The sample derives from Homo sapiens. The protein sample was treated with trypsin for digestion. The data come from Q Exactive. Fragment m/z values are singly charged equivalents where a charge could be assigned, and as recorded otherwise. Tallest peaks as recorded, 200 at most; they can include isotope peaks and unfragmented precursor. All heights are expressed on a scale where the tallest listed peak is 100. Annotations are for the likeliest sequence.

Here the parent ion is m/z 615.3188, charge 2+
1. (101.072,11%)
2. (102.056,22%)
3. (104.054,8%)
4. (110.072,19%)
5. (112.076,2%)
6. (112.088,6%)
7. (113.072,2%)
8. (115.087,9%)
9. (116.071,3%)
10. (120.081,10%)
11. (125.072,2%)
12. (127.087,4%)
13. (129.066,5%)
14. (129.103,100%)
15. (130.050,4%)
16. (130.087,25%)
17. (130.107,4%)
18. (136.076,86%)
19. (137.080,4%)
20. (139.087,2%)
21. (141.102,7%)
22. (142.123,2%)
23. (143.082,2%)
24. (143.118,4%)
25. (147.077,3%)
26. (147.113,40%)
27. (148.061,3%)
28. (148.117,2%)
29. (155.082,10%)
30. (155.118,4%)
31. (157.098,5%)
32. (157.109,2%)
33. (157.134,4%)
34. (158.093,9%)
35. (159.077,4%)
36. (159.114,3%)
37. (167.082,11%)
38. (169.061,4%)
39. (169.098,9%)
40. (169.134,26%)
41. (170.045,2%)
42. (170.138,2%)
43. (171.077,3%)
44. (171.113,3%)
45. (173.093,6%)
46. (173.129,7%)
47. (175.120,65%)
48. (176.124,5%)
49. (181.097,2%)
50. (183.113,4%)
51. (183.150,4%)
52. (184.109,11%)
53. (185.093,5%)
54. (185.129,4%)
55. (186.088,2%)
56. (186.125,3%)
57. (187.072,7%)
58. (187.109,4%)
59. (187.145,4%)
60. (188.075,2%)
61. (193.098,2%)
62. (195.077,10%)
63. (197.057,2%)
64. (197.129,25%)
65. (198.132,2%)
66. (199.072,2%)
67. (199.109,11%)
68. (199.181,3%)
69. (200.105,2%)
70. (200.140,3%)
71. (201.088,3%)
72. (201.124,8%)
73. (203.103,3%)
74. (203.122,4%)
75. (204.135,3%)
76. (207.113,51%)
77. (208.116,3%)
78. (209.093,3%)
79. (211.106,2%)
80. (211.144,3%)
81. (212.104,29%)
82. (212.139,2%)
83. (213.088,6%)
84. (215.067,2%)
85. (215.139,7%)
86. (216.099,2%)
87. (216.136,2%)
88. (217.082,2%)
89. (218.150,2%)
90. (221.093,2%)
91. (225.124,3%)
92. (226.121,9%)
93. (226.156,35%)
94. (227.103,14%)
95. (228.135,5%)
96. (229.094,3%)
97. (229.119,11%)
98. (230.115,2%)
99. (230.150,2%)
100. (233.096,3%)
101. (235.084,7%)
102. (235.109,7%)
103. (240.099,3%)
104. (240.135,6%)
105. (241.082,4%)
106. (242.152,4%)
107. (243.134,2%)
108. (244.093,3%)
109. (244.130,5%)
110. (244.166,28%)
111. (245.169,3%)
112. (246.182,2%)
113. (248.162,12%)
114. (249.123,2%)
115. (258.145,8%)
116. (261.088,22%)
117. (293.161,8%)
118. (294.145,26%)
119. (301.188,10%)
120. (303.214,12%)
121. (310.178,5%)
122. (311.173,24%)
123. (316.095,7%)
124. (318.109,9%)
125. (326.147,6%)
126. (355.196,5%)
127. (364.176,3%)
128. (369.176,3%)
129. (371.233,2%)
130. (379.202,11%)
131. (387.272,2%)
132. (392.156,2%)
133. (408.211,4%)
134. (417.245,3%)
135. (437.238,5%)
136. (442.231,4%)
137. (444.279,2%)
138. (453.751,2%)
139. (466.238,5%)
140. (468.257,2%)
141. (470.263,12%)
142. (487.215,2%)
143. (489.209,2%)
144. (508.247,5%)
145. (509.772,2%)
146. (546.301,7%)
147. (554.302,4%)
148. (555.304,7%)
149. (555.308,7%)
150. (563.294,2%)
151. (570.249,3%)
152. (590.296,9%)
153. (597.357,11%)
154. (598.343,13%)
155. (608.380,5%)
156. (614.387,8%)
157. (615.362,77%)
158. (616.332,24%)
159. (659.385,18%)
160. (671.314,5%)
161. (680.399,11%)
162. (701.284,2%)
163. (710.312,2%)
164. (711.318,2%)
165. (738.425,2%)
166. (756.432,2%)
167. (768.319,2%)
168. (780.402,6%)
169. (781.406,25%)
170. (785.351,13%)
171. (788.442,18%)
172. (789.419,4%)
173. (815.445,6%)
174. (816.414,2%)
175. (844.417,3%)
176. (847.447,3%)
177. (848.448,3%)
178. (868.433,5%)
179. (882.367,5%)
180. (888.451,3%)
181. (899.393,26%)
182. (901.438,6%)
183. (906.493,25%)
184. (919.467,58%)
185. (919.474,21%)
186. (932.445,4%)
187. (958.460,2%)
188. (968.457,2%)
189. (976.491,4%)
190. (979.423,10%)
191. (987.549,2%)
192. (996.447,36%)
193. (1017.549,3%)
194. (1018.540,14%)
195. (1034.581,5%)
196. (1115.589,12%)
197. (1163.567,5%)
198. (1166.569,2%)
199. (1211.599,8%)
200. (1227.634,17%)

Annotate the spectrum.
175.120 y1 +R, 303.214 y2 +K, 546.301 y4 +NE, 659.385 y5 +L, 919.467 y7 +ME, 1018.540 y8 +V, 509.772 y8++, 1115.589 y9 +P, 212.104 b2 +NP, 311.173 b3 +V, 157.109 y1-H2O, 158.093 y1-NH3, 195.077 b2-NH3, 293.161 b3-H2O, 294.145 b3-NH3, 184.109 a2, 102.056 imm E, 104.054 imm M, 112.088 imm R-NH3, 176.124 y1 M+1

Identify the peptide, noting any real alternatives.
NPVMELNEKR (very high)

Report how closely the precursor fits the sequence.
Calculated m/z: 615.3190; error: -0.3 ppm.